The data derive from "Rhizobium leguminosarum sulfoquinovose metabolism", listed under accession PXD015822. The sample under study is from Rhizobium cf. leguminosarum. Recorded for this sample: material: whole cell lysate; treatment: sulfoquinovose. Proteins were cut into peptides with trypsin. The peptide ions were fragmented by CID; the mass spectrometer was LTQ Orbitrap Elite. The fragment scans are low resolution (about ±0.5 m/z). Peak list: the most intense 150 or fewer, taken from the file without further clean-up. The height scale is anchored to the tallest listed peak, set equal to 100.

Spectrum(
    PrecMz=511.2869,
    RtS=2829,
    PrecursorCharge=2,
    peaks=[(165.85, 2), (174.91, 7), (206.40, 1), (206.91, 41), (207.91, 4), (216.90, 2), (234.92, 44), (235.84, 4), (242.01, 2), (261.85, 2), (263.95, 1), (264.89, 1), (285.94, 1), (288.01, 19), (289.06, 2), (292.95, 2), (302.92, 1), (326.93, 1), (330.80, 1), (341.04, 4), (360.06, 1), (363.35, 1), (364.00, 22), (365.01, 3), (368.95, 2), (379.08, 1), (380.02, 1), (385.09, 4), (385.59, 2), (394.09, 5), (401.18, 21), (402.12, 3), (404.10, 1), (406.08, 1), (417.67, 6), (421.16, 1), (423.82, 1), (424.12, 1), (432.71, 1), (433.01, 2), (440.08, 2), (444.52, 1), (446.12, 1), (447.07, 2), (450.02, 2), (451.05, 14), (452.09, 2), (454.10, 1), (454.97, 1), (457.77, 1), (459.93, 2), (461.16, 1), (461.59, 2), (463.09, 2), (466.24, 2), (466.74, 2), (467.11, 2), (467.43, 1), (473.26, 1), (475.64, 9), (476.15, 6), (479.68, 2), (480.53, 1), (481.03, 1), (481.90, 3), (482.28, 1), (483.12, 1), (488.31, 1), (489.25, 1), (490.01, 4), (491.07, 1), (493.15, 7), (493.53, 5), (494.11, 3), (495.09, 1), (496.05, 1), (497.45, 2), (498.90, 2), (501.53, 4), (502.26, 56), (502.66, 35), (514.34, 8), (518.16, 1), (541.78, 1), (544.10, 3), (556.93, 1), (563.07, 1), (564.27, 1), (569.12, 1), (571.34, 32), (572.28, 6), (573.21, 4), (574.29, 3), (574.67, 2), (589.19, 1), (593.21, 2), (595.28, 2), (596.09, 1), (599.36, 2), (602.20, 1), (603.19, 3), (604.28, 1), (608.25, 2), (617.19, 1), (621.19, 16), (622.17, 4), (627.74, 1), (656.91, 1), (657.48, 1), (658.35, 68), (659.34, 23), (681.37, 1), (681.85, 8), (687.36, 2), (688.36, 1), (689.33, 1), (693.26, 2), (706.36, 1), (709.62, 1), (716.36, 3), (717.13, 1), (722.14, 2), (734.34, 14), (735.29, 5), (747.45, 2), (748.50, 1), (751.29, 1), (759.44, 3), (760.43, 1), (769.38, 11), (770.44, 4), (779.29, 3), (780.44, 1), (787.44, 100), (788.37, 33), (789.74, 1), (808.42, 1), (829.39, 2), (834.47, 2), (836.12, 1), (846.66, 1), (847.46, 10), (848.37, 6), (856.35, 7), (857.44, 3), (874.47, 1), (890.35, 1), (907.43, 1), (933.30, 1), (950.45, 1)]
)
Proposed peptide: AYESGLLIR (0.99)
Mods: none; Share of listed intensity explained: 69%
Peaks accounted for: y1 = 174.91, y2 = 288.01, y3 = 401.18, y4 = 514.34, y5 = 571.34, y6 = 658.35, y7 = 787.44, y8++ = 475.64, b2 = 234.92, b3 = 364.00, b4 = 451.05, b6 = 621.19, b7 = 734.34, b8 = 847.46, y7-H2O = 769.38, b6-H2O = 603.19, b7-H2O = 716.36, b8-H2O = 829.39, a2 = 206.91, prec-H2O++ = 502.26, b3 M+1 = 365.01, y3 M+1 = 402.12, b4 M+1 = 452.09, y5 M+1 = 572.28, b6-H2O M+1 = 604.28, b6 M+1 = 622.17, y6 M+1 = 659.34, b7 M+1 = 735.29, y7 M+1 = 788.37, b8 M+1 = 848.37